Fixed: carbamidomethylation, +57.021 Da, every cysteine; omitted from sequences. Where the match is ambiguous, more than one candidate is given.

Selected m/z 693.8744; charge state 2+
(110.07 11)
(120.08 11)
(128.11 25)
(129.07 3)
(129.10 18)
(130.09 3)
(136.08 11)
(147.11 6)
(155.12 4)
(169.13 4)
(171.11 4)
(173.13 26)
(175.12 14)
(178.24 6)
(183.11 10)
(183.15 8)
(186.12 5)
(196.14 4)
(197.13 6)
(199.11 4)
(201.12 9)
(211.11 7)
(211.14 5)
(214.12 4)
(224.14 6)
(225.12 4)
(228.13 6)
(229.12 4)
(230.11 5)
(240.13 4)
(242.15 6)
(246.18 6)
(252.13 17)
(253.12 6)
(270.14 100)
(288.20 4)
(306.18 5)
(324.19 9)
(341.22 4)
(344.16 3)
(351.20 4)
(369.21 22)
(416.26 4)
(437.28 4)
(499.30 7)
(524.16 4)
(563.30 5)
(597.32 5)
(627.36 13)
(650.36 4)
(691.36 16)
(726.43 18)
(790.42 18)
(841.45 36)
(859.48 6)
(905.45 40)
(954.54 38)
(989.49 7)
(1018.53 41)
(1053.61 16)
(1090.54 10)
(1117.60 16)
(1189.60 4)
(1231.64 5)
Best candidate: (ac)-LNVLDVQM(ox)QIR - favoured, 75%
Observed mass: 1385.734 Da
Explained peaks: 128.11 a1 | 175.12 y1 | 186.12 int(NV-CO) | 201.12 int(LD-CO) | 214.12 int(NV) | 228.13 int(VQ) | 229.12 int(LD) | 242.15 a2 | 252.13 b2-H2O | 253.12 b2-NH3 | 270.14 b2 | 288.20 y2 | 341.22 a3 | 351.20 b3-H2O | 369.21 b3 | 416.26 y3 | 499.30 y4-CH4SO | 563.30 y4 | 597.32 b5 | 627.36 y5-CH4SO | 691.36 y5 | 726.43 y6-CH4SO | 790.42 y6 | 841.45 y7-CH4SO | 905.45 y7 | 954.54 y8-CH4SO | 1018.53 y8 | 1053.61 y9-CH4SO | 1117.60 y9 | 1231.64 y10

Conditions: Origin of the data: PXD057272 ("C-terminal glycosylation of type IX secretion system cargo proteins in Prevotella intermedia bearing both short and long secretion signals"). Organism of origin: Prevotella intermedia ATCC 25611 = DSM 20706. Proteolytic enzyme: trypsin. Note that the instrument was Orbitrap Fusion Lumos.